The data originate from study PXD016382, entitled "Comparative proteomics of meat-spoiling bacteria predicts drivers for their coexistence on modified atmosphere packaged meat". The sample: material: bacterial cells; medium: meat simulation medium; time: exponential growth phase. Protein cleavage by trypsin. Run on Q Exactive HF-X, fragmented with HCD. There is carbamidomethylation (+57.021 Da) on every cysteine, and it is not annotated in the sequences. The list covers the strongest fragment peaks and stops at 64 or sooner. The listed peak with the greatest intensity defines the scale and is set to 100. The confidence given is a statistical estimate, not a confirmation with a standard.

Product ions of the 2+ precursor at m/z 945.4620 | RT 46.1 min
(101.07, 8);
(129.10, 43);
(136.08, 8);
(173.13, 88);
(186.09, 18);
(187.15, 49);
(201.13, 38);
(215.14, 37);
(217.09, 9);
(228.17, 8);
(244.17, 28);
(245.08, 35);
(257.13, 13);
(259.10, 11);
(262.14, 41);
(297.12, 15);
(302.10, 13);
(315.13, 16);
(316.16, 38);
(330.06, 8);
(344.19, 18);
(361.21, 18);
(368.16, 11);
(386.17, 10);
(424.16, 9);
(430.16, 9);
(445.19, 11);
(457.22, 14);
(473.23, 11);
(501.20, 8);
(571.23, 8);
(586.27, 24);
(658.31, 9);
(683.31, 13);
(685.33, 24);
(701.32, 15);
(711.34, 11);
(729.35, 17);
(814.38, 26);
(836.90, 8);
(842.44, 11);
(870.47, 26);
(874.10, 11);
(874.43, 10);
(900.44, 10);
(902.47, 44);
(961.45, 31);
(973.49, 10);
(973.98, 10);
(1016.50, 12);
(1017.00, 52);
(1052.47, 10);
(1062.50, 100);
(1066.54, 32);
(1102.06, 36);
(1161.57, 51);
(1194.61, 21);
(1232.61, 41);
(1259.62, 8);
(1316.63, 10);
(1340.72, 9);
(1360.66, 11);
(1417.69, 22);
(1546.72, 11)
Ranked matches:
1. TLEEGQAVTFEVED(-18.01)GQR [0.85]
2. none of these [0.15]
PTMs: dehydration on D14 | Precursor error: +15.4 ppm | Share of listed intensity explained: 41% | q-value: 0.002 | Protein: Cold-shock protein (cspC, A0A1D2L855) | Residues: 40-56 | Measured neutral mass: 1888.909 Da
Marked peaks:
(101.07, 8) immonium Q;
(129.10, 43) n/a;
(136.08, 8) n/a;
(173.13, 88) n/a;
(186.09, 18) n/a;
(187.15, 49) a2;
(201.13, 38) n/a;
(215.14, 37) b2;
(217.09, 9) n/a;
(228.17, 8) n/a;
(244.17, 28) n/a;
(245.08, 35) n/a;
(257.13, 13) int GQA;
(259.10, 11) n/a;
(262.14, 41) n/a;
(297.12, 15) int EGQ-H2O;
(302.10, 13) n/a;
(315.13, 16) int EGQ;
(316.16, 38) n/a;
(330.06, 8) n/a;
(344.19, 18) b3;
(361.21, 18) n/a;
(368.16, 11) n/a;
(386.17, 10) int EGQA;
(424.16, 9) n/a;
(430.16, 9) n/a;
(445.19, 11) n/a;
(457.22, 14) y4;
(473.23, 11) b4;
(501.20, 8) n/a;
(571.23, 8) n/a;
(586.27, 24) y5;
(658.31, 9) b6;
(683.31, 13) n/a;
(685.33, 24) y6;
(701.32, 15) n/a;
(711.34, 11) b7-H2O;
(729.35, 17) b7;
(814.38, 26) y7;
(836.90, 8) n/a;
(842.44, 11) n/a;
(870.47, 26) n/a;
(874.10, 11) n/a;
(874.43, 10) n/a;
(900.44, 10) n/a;
(902.47, 44) n/a;
(961.45, 31) y8;
(973.49, 10) n/a;
(973.98, 10) n/a;
(1016.50, 12) n/a;
(1017.00, 52) n/a;
(1052.47, 10) n/a;
(1062.50, 100) y9;
(1066.54, 32) n/a;
(1102.06, 36) n/a;
(1161.57, 51) y10;
(1194.61, 21) n/a;
(1232.61, 41) y11;
(1259.62, 8) n/a;
(1316.63, 10) n/a;
(1340.72, 9) n/a;
(1360.66, 11) y12;
(1417.69, 22) y13;
(1546.72, 11) y14